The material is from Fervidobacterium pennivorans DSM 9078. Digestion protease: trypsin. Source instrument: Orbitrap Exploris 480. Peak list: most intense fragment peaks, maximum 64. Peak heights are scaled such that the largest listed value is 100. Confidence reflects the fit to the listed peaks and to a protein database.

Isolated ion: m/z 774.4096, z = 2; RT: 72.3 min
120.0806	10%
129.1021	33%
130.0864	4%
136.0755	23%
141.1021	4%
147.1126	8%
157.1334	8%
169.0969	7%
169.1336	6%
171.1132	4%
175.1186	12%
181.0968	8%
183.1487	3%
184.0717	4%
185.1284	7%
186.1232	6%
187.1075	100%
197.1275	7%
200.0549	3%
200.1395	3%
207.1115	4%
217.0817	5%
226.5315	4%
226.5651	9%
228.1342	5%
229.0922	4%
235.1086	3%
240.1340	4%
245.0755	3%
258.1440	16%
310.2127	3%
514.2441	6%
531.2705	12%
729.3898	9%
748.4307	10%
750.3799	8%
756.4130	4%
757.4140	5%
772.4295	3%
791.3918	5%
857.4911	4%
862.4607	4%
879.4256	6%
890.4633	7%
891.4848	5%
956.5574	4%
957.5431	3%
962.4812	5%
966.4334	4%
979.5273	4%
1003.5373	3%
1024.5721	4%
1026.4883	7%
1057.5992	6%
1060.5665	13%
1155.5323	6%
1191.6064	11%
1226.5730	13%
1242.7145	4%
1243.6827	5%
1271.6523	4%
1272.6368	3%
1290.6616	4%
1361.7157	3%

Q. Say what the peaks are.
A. [(187.1075, "y_2 +PA"), (258.1440, "y_3 +A"), (185.1284, "b_2 +AI"), (791.3918, "b_7"), (890.4633, "b_8 +V"), (1003.5373, "b_9 +I"), (1060.5665, "b_10 +G"), (1191.6064, "b_11 +M"), (1290.6616, "b_12 +V"), (1361.7157, "b_13 +A"), (169.0969, "y_2-H2O"), (240.1340, "y_3-H2O"), (157.1334, "a_2"), (862.4607, "a_8"), (136.0755, "Y immonium")]

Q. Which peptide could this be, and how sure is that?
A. AIEEGKYVIGMVAPA, probability 0.99

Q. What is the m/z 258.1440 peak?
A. The signal at m/z 258.1440 corresponds to y_3, namely the last 3 residues (APA), charge 1+.

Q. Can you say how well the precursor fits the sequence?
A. Referenced to the computed m/z of 774.4105, the error is -1.2 ppm.

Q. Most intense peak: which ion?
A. The peak at m/z 187.1075 belongs to y_2, i.e. the last 2 residues (PA), charge 1+.

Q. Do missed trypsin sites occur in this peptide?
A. Total missed: 1 (after K6).